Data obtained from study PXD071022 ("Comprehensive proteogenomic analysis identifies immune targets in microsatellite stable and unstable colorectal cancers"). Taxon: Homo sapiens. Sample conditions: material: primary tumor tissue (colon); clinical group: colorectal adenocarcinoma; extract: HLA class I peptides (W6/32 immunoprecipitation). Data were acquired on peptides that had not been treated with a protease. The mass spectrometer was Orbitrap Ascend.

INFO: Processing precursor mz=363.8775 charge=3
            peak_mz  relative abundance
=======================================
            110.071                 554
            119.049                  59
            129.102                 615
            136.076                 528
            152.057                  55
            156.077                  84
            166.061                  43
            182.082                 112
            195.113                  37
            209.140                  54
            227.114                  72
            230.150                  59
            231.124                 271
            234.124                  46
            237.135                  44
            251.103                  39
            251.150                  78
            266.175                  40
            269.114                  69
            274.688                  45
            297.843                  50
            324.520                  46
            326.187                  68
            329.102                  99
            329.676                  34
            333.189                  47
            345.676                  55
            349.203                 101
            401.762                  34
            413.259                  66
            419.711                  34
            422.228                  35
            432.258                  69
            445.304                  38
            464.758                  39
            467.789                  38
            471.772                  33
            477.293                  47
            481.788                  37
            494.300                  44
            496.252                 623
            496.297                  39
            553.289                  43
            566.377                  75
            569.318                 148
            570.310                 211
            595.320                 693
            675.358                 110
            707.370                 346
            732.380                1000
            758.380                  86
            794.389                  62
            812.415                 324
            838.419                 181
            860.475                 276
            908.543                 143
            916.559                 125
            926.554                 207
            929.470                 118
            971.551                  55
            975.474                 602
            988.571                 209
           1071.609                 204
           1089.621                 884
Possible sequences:
* TKKHVSRAY - 0.99
Chemical formula: C48H80N16O13; Calculated mass: 1088.6091 Da; Share of listed intensity explained: 50%; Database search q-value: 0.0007; Protein: Large ribosomal subunit protein eL34 (RPL34, P49207); Location: 70-78; Organism: Homo sapiens; Neutral mass: 1088.611 Da; Stretches of unproven order: S6-A8
Explained peaks:
y1: 182.082
y4: 496.252
y5: 595.320
y6: 732.380
y7: 860.475
y8: 988.571
b2: 230.150
b8: 908.543
y7-17^2+: 422.228
y8-17: 971.551
b4-18: 477.293
p: 1089.621
int. HV-28: 209.140
int. HV: 237.135
imm. H: 110.071
imm. Y: 136.076